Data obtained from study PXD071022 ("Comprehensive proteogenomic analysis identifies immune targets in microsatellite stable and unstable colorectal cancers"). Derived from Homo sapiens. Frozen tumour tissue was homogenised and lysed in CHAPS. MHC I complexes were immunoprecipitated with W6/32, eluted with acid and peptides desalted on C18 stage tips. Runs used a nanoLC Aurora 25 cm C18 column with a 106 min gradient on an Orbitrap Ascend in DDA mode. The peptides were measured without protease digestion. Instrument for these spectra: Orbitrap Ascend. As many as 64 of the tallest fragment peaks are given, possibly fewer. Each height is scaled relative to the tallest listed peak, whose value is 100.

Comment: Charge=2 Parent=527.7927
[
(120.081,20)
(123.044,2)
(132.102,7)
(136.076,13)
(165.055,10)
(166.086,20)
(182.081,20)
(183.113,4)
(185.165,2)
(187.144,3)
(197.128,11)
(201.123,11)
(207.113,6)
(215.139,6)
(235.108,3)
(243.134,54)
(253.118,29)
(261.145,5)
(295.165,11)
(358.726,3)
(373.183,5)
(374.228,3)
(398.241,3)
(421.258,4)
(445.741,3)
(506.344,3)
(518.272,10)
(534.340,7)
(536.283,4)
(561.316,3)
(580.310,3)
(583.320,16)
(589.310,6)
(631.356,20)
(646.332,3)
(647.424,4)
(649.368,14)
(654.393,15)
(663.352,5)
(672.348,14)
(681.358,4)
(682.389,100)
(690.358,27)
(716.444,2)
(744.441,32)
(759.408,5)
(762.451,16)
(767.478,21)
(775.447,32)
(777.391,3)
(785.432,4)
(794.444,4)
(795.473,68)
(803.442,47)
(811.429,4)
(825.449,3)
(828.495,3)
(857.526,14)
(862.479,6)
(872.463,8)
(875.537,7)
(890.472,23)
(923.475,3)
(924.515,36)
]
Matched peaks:
| m/z | ion |
|---|---|
| 132.102 | y1 +I |
| 261.145 | y2 +E |
| 374.228 | y3 +L |
| 580.310 | b5 |
| 681.358 | b6 +T |
| 794.444 | b7 +L |
| 243.134 | y2-H2O |
| 663.352 | b6-H2O |
Rank 1: SHELITLEI
Est. probability: 0.90
Theoretical neutral mass: 1053.5706 Da; Mass error: +0.2 ppm; Bonds covered: 4 of 8; Organism: Homo sapiens; Observed mass: 1053.571 Da